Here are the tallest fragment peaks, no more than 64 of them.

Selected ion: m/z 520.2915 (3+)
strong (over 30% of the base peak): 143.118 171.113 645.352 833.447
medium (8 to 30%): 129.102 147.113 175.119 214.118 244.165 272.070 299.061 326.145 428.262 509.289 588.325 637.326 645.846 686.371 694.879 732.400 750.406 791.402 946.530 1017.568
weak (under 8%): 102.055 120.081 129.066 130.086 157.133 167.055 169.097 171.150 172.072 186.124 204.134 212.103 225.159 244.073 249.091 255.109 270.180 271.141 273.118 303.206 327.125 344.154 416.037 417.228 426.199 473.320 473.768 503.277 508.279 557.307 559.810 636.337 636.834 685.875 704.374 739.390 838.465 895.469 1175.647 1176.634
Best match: AVVNGTAITSGDVAKR [99%]
Modifications: none
Chemical formula: C65H115N21O23
Bond coverage: 10 of 15
Order taken from the database: A1-V2, S10-D12, V13-K15
Ion assignments: 143.118 (a2), 171.113 (b2), 172.072 (internal NG), 175.119 (y1), 186.124 (internal VN-CO), 214.118 (internal VN), 255.109 (internal NGT-H2O), 270.180 (b3), 271.141 (internal VNG), 273.118 (internal NGT), 344.154 (internal NGTA), 417.228 (y8^2+), 473.320 (y4), 473.768 (y9^2+), 509.289 (y10^2+), 559.810 (y11^2+), 588.325 (y12^2+), 636.337 (y13-H2O^2+), 636.834 (y13-NH3^2+), 645.352 (y13^2+), 685.875 (y14-H2O^2+), 686.371 (y14-NH3^2+), 694.879 (y14^2+), 732.400 (y7), 833.447 (y8), 946.530 (y9), 1017.568 (y10), 1175.647 (y12)

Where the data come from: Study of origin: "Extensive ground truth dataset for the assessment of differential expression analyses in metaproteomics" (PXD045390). Digestion: trypsin. Precursors were fragmented using HCD; instrument: Orbitrap Exploris 480.